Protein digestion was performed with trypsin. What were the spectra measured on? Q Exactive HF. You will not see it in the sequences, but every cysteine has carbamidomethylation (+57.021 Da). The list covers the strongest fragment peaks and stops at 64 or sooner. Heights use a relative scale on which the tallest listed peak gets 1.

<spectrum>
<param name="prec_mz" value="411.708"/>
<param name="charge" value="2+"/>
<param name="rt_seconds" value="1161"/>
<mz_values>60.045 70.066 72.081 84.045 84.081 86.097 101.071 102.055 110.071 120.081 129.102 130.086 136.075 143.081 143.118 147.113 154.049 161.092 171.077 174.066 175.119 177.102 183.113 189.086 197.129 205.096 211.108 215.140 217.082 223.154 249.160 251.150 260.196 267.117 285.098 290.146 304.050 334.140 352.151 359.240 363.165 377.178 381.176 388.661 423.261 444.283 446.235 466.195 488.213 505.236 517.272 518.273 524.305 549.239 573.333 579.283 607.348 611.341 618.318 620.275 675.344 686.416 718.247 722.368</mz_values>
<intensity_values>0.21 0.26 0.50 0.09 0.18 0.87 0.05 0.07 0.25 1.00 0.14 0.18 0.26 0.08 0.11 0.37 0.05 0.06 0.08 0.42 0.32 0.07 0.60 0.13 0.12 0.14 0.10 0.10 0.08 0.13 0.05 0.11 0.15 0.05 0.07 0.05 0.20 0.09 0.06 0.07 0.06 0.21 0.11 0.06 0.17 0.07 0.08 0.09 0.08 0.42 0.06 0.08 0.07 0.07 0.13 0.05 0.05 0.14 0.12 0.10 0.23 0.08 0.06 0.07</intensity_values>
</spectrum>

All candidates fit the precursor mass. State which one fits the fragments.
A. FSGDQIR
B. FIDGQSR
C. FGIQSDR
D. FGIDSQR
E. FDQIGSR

FGIQSDR, listed as C.

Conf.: 0.99
Identified fragments: imm(S) = 60.045, imm(Q-NH3) = 84.045, imm(L/I) = 86.097, imm(Q) = 101.071, imm(F) = 120.081, y1+ = 175.119, a2+ = 177.102, b2+ = 205.096, y2+ = 290.146, y3+ = 377.178, b4+ = 446.235, y4-NH3+ = 488.213, y4+ = 505.236, y5+ = 618.318, y6+ = 675.344